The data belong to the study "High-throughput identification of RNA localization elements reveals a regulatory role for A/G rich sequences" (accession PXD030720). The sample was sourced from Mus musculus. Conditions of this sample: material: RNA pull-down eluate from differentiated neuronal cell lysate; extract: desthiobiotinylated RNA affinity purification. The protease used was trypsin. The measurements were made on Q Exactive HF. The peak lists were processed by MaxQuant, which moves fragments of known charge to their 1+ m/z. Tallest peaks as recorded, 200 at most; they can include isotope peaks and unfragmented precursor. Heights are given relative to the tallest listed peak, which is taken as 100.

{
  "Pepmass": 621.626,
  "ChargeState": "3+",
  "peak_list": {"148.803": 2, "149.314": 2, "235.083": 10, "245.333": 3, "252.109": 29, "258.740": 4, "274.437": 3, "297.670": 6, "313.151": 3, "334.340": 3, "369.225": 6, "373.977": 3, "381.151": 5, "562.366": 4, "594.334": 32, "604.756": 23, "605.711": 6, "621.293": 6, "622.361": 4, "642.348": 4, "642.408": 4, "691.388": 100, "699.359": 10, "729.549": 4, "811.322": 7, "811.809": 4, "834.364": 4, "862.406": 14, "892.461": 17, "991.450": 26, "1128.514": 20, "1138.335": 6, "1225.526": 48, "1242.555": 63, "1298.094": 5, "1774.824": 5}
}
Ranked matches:
1. GPGTGGDEASAAGGSPPQPPR [0.90]
Modified residues: none
Formula: C76H119N25O30
Intensity explained: 35%
Protein: Insulin receptor substrate 2 (Irs2, P81122)
Species: Mus musculus
Annotated peaks: 297.670: y5++, 313.151: b4, 369.225: y3, 594.334: y5, 691.388: y6, 811.322: b10-H2O, 892.461: y9